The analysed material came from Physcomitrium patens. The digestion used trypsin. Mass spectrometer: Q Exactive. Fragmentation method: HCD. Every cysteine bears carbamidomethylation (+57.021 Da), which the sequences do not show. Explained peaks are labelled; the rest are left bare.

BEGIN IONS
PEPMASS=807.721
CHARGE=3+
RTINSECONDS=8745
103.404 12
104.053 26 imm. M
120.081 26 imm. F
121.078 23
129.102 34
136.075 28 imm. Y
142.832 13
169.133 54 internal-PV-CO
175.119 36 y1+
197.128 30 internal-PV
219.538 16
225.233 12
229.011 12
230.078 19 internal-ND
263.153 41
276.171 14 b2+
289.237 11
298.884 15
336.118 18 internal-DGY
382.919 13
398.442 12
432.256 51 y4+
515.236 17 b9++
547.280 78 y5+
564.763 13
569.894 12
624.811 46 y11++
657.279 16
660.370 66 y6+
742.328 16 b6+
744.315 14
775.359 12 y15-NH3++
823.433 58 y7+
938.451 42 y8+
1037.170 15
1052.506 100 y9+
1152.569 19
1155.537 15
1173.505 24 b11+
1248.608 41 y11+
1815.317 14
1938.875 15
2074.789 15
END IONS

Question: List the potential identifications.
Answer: FKDGYMISSGSPVNDYIDSAVR
Chance of being right: 99%

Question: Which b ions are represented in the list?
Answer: b2, b6, b9 and b11.

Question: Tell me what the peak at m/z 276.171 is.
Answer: The signal at m/z 276.171 corresponds to b2+, namely the first 2 residues (FK), charge 1+.